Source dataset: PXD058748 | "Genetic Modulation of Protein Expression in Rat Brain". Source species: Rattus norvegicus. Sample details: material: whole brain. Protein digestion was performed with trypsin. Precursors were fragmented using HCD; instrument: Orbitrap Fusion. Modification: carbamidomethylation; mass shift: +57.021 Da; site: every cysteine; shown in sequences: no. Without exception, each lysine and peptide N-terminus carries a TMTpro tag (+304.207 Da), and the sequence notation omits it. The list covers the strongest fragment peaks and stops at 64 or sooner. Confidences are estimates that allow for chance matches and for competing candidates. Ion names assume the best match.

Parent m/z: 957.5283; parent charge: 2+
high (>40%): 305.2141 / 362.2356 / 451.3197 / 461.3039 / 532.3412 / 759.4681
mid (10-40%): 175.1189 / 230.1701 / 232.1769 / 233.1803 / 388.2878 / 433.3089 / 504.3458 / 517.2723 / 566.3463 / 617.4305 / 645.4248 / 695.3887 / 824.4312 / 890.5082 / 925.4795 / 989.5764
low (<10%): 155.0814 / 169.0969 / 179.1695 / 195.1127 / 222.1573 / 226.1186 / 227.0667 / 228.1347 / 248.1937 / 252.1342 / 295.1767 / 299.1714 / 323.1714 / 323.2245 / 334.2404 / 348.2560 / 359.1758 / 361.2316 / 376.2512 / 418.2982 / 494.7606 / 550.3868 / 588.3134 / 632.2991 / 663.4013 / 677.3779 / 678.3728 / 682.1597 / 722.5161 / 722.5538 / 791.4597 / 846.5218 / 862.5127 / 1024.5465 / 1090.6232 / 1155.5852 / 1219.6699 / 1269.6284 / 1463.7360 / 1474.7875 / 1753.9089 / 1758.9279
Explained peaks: b3 at 532.3412, y1 at 451.3197, b2 at 461.3039, b1 at 362.2356, b5 at 759.4681, cleaved tag at 305.2141, b4 at 645.4248, b6 at 890.5082, a2 at 433.3089, y5 at 925.4795, y2 at 566.3463, b7 at 989.5764, y3 at 695.3887, a3 at 504.3458, y4 at 824.4312, a4 at 617.4305, y6 at 1024.5465, y8 at 1269.6284, b8 at 1090.6232, a1 at 334.2404, a6 at 862.5127, b9 at 1219.6699, internal AIN at 299.1714, y7 at 1155.5852, internal IN at 228.1347, b11 at 1463.7360, y3-H2O at 677.3779, internal INM at 359.1758
Top hit: GVAINMVTEEDK
Confidence in the match: high
Other candidates: none in contention
Mods: only the fixed ones
Molecular formula: C70[13C]14H142N16[15N]4O27S
Mass error: -0.2 ppm
Share of listed intensity explained: 75%
Cleavages seen: 11 of 11
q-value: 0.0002
Protein's organism: Rattus norvegicus
Measured neutral mass: 1913.042 Da